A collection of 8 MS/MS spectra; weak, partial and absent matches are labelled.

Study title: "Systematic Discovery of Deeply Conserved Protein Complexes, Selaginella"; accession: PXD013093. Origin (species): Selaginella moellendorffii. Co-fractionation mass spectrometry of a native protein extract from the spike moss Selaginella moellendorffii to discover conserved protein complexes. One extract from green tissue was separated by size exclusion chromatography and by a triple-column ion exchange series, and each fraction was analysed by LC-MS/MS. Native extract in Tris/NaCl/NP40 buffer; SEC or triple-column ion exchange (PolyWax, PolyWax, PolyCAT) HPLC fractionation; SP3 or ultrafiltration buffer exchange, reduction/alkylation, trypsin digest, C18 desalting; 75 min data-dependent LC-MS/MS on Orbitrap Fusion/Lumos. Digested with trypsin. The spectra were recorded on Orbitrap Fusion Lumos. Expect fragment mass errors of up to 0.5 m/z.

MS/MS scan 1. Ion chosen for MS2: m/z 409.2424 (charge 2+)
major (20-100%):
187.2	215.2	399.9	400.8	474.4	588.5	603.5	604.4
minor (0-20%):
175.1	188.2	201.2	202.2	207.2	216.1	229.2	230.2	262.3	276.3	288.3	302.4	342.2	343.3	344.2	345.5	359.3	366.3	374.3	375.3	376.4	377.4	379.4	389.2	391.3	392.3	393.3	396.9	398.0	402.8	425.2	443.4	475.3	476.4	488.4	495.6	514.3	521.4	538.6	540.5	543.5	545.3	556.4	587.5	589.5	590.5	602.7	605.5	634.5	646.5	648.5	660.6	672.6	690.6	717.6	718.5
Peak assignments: 175.1 (y1 +R), 262.3 (y2 +S), 375.3 (y3 +L), 474.4 (y4 +V), 603.5 (y5 +E), 215.2 (b2 +TI), 344.2 (b3 +E), 443.4 (b4 +V), 556.4 (b5 +L), 425.2 (b4-18), 187.2 (a2), 399.9 (p-18^2+), 376.4 (y3 isotope), 604.4 (y5 isotope)
ID: TIEVLSR (0.90)
Explained intensity: 51% | Cleavages seen: 5 of 6

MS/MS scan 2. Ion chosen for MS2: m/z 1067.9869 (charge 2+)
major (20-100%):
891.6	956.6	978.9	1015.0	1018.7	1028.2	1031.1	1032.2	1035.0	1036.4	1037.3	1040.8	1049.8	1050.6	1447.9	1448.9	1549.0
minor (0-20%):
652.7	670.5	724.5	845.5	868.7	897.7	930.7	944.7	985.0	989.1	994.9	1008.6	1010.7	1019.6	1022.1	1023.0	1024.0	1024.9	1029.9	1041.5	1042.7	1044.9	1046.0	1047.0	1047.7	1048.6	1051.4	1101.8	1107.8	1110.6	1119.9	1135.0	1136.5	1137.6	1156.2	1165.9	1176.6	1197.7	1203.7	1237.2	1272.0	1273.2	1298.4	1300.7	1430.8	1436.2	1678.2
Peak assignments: 891.6 (y9), 978.9 (y10 +S), 1107.8 (y11 +E), 1447.9 (y14 +PQD), 1549.0 (y15 +T), 1430.8 (b13), 930.7 (y18-18^2+), 670.5 (b6-18), 1010.7 (b9-18), 1448.9 (y14 isotope)
ID: QESIETPQDESGEGSSEVVK (0.90)
Explained intensity: 25% | Cleavages seen: 6 of 19 | From protein: Tripeptidyl-peptidase 2 (SELMODRAFT_144433, D8R7G9) | Position in protein: 1217-1236

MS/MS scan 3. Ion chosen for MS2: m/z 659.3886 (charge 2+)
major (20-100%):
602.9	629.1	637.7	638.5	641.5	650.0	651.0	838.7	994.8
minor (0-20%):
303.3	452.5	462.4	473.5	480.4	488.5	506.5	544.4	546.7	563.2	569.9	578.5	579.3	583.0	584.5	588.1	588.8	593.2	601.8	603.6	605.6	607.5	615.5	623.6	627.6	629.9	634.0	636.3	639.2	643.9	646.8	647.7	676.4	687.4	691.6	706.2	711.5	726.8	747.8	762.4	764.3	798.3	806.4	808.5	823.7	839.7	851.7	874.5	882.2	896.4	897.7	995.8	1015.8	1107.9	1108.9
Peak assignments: 303.3 (y3 +GAR), 473.5 (y5 +AV), 544.4 (y6 +A), 691.6 (y7 +F), 838.7 (y8 +F), 994.8 (y10 +GV), 1107.9 (y11 +I), 602.9 (y12^2+ +P), 480.4 (b5), 627.6 (b6 +F), 1015.8 (b10), 462.4 (b5-18), 452.5 (a5), 650.0 (p-18^2+), 839.7 (y8 isotope), 995.8 (y10 isotope), 1108.9 (y11 isotope)
ID: LPIGVFFAAVGAR (0.99)
Explained intensity: 33% | Cleavages seen: 8 of 12

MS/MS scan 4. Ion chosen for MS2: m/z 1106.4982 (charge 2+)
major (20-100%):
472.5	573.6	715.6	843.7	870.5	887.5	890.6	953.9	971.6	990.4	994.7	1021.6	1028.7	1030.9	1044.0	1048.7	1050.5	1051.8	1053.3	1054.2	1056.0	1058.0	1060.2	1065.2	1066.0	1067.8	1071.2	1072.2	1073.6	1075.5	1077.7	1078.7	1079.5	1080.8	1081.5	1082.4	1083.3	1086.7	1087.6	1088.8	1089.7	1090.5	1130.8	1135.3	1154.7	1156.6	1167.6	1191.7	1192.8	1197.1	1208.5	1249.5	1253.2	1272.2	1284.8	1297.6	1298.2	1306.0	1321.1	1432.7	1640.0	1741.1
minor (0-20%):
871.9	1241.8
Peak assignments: 472.5 (y4), 573.6 (y5 +T), 715.6 (y7 +AA), 843.7 (y9 +GA), 971.6 (y10 +Q), 1191.7 (y12 +GY), 1021.6 (b8), 1241.8 (b10 +GY), 1640.0 (b15), 1741.1 (b16 +T), 1050.5 (a9), 1192.8 (y12 isotope)
ID: YDQEQQQTGYQGAAATPEAR (0.90)
Explained intensity: 16% | Cleavages seen: 6 of 19

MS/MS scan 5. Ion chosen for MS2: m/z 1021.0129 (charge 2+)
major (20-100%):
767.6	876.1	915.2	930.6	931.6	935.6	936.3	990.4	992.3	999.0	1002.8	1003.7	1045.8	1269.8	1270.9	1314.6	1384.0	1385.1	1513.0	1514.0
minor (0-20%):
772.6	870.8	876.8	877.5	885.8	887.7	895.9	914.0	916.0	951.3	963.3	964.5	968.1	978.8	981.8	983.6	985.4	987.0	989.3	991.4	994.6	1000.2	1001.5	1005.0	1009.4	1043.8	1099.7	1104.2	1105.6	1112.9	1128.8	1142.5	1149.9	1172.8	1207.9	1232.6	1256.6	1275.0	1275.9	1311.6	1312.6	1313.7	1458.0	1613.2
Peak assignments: 767.6 (y7), 930.6 (y8 +Y), 1043.8 (y9 +L), 1172.8 (y10 +E), 1269.8 (y11 +P), 1384.0 (y12 +N), 1513.0 (y13 +E), 870.8 (y15^2+ +QV), 772.6 (b7), 931.6 (y8 isotope), 1270.9 (y11 isotope), 1385.1 (y12 isotope), 1514.0 (y13 isotope)
ID: ITSQVENPELYSSFGLEK (0.99)
Explained intensity: 35% | Cleavages seen: 8 of 17

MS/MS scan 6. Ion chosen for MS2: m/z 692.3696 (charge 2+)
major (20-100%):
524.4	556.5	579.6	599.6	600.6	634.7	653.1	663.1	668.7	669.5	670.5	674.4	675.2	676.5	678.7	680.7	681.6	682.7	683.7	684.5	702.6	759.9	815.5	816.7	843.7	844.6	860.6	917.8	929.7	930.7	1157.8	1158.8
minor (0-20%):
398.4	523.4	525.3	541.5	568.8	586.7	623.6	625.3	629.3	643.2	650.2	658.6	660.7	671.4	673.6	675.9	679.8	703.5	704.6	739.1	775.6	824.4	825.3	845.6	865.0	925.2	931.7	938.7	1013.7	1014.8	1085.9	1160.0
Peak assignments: 524.4 (y4), 623.6 (y5 +V), 680.7 (y6 +G), 843.7 (y7 +Y), 1013.7 (y9 +GL), 1157.8 (y11 +GS), 579.6 (y11^2+), 541.5 (b6), 860.6 (b9 +YGV), 917.8 (b10 +G), 938.7 (y8-18), 683.7 (p-18^2+), 525.3 (y4 isotope), 1158.8 (y11 isotope)
ID: LLGSGLYGVGEYR (0.99)
Explained intensity: 29% | Cleavages seen: 7 of 12

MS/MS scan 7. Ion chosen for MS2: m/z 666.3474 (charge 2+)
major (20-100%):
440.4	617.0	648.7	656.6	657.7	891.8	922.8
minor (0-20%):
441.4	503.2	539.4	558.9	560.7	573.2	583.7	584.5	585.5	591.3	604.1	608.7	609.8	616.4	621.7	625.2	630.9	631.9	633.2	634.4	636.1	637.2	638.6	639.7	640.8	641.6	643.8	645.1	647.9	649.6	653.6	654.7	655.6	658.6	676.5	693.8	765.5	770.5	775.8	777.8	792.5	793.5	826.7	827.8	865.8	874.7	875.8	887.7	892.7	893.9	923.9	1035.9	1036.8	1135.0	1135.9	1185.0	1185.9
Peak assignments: 656.6 (y6), 826.7 (y8 +GL), 676.5 (b6), 1185.9 (b11), 827.8 (y8 isotope)
ID: FDDQGLPADLLK (0.90)
Explained intensity: 16% | Cleavages seen: 3 of 11

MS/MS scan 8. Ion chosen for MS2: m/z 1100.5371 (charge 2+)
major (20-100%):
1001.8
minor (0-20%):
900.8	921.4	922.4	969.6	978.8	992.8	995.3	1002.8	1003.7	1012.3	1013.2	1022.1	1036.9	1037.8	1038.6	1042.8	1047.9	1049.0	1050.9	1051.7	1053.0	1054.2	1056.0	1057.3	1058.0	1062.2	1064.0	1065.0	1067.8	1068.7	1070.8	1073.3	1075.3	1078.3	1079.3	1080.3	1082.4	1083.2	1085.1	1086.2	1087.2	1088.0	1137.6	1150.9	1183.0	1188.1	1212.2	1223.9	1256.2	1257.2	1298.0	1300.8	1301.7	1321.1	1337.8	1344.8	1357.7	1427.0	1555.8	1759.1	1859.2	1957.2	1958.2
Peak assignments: 900.8 (y8), 1064.0 (y9 +Y), 1150.9 (y10 +S), 1298.0 (y11 +F), 1427.0 (y12 +E), 1001.8 (y17^2+), 1050.9 (b9), 1300.8 (b11 +SY), 1957.2 (b17), 992.8 (y17-18^2+), 1051.7 (b9 isotope), 1065.0 (y9 isotope), 1301.7 (b11 isotope), 1958.2 (b17 isotope)
ID: VVPAMM[+15.9949]EEFSYTNTLQVPK (0.50); or VVPAM[+15.9949]MEEFSYTNTLQVPK (0.35)
From protein: Large ribosomal subunit protein uL5c (SELMODRAFT_6364, D8QYI4) | Position in protein: 13-31